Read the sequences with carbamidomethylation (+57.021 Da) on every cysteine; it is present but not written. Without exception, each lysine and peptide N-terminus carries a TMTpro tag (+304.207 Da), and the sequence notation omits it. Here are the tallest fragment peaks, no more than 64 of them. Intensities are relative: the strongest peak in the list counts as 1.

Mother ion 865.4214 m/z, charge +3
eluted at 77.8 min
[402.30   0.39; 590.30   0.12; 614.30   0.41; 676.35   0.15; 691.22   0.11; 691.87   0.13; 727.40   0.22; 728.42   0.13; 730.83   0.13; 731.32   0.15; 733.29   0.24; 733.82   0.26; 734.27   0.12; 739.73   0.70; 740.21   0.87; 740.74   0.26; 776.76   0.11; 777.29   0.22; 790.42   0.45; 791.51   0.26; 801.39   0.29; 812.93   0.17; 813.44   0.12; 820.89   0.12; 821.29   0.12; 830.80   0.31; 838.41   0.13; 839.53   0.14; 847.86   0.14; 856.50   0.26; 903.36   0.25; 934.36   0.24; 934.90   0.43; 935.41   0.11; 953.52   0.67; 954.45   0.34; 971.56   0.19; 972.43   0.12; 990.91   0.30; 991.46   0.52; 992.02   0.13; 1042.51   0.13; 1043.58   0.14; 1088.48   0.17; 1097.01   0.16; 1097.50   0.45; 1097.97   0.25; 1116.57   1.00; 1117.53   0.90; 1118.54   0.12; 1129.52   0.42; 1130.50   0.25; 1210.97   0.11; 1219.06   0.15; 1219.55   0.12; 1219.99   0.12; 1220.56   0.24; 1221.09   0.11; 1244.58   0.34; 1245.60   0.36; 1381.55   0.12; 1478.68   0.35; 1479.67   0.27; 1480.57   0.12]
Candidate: WVAEYYPHDSADELPDGGLR - 99%
Chemical formula: C111[13C]7H169N27[15N]2O37
Calculated mass: 2593.2410 Da
Matched intensity: 59%
Bonds covered: 13 of 19
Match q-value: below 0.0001
From protein: Putative DNA-binding protein (KY5_1438c, A0A291Q4M8)
Position in protein: 250-269
Species: Streptomyces formicae
Peak identities: y_4 at 402.30, b_2 at 590.30, y_6 at 614.30, y_13++ at 691.22, y_7 at 727.40, y_7 isotope at 728.42, y_14-H2O++ at 730.83, b_9++ at 733.82, y_14++ at 740.21, b_10++ at 776.76, b_4 at 790.42, b_4 isotope at 791.51, y_15++ at 821.29, y_8-H2O at 838.41, y_8 at 856.50, y_16++ at 903.36, b_13++ at 934.90, b_5 at 953.52, b_5 isotope at 954.45, y_9 at 971.56, y_9 isotope at 972.43, b_14++ at 991.46, y_10 at 1042.51, y_19-H2O++ at 1043.58, b_16++ at 1097.50, b_6 at 1116.57, y_11 at 1129.52, y_11 isotope at 1130.50, y_12 at 1244.58, y_13 at 1381.55, y_14 at 1478.68, y_14 isotope at 1479.67

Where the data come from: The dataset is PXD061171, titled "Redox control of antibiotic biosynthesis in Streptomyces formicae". Source species: Streptomyces formicae. Conditions of this sample: material: whole-cell biomass; medium: SFM agar; time: 5 days growth. Peptides were produced with trypsin as the protease. Instrument used: Orbitrap Eclipse. Fragmentation used: CID. MS2 resolution: low (0.5 m/z tolerance).